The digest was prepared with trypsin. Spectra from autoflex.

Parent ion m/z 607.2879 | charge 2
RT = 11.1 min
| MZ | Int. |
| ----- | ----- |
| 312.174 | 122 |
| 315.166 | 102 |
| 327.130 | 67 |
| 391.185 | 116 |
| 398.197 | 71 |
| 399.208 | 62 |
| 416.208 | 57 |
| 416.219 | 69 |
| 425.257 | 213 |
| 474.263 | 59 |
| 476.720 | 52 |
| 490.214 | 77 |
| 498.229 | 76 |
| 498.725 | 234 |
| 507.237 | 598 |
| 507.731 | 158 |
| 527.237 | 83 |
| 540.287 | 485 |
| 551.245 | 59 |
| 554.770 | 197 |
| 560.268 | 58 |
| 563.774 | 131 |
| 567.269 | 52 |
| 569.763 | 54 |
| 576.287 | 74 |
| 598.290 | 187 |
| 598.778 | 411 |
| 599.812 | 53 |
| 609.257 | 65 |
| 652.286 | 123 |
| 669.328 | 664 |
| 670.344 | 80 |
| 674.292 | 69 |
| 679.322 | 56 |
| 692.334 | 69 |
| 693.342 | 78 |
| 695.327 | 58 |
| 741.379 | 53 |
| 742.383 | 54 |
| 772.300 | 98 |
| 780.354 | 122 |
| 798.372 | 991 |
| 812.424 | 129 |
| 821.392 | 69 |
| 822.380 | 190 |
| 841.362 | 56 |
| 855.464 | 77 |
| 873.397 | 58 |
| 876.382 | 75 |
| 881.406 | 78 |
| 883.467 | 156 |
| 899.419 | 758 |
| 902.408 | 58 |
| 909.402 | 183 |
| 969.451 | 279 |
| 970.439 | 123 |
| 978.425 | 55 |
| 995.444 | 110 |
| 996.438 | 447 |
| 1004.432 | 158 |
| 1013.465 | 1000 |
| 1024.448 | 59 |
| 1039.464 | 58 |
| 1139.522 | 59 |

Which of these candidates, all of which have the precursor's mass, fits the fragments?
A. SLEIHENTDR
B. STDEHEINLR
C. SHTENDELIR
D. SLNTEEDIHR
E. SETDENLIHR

D, which is SLNTEEDIHR.

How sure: near certain
Matched peaks: 312.174: y2; 425.257: y3; 540.287: y4; 669.328: y5; 798.372: y6; 899.419: y7; 1013.465: y8; 507.237: y8(2+); 563.774: y9(2+); 315.166: b3; 416.219: b4; 674.292: b6; 902.408: b8; 1039.464: b9; 780.354: y6-H2O; 881.406: y7-H2O; 995.444: y8-H2O; 996.438: y8-NH3; 498.229: y8-H2O(2+); 498.725: y8-NH3(2+); 554.770: y9-H2O(2+); 398.197: b4-H2O; 527.237: b5-H2O; 772.300: b7-NH3; 598.290: precursor-H2O(2+); 598.778: precursor-NH3(2+)